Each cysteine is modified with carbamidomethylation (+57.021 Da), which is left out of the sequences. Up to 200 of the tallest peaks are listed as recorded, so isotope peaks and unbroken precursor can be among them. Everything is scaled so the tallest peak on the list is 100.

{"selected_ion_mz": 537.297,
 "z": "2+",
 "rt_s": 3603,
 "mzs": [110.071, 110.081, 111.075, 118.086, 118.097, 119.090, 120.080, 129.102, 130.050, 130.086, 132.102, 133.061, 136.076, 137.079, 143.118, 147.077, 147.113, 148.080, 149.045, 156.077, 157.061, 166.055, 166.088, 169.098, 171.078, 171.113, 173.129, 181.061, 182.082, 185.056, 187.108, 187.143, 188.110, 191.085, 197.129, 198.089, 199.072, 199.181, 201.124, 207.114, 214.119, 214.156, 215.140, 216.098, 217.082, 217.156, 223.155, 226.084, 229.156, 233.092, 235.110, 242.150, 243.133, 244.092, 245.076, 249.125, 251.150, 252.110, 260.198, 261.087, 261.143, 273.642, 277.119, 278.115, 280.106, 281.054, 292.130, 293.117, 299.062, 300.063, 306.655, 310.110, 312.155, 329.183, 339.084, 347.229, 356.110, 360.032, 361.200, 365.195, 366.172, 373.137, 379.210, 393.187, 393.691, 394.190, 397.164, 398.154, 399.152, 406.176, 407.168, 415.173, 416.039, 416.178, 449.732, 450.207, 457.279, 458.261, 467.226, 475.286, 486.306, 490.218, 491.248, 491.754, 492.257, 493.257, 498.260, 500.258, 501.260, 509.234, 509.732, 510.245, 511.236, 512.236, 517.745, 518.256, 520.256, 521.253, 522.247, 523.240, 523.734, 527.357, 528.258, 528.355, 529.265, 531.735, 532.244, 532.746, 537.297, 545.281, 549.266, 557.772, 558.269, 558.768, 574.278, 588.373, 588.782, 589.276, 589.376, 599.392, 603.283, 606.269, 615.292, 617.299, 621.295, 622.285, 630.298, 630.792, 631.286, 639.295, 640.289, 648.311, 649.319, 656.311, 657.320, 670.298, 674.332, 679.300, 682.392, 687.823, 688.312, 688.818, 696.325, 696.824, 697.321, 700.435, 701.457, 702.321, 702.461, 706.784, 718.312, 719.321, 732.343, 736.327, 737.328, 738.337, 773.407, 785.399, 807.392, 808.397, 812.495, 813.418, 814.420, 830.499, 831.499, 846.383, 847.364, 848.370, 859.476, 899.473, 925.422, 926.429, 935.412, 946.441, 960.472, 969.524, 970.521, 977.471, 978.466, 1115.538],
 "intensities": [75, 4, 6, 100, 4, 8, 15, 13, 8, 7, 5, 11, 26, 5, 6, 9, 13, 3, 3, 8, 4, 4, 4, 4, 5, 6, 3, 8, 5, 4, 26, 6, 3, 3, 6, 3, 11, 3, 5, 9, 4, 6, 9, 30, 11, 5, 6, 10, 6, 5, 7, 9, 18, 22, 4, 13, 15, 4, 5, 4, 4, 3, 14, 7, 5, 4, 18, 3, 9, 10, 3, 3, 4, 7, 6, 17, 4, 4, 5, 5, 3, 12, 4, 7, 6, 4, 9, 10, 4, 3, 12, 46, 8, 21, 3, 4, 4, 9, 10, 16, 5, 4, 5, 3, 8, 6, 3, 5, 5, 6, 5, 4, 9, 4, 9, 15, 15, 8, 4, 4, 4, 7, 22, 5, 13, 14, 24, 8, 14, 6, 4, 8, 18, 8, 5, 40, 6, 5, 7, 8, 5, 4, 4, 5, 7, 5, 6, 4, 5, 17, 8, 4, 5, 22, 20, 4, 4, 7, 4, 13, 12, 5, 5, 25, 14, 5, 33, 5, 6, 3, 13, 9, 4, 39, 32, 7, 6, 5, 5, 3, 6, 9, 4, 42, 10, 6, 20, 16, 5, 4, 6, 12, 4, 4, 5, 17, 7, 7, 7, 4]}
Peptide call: NEEILQSLK
Probability correct: 99%
Monoisotopic mass: 1072.5764 Da
Matched intensity: 17%
From protein: Glutathione peroxidase (gpx1a, A0A8M1N370)
Residues: 80-88
Measured neutral mass: 1072.579 Da
Fragment assignments:
y1	147.11
y2	260.20
y3	347.23
y4	475.29
y5	588.37
y6	701.46
y7	830.50
b2	244.09
b3	373.14
y1-H2O	129.10
y1-NH3	130.09
y4-H2O	457.28
y4-NH3	458.26
y7-H2O	812.50
b2-H2O	226.08
b3-NH3	356.11
a2	216.10
p 2+	537.30
y5 isotope	589.38
y6 isotope	702.46
y7 isotope	831.50

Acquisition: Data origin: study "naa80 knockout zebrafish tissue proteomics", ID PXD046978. Species: Danio rerio. Experimental condition: material: gut; genotype: wild type. The peptides come from proteins digested with trypsin. The instrument in this experiment was Orbitrap Exploris 480; ions were fragmented by HCD.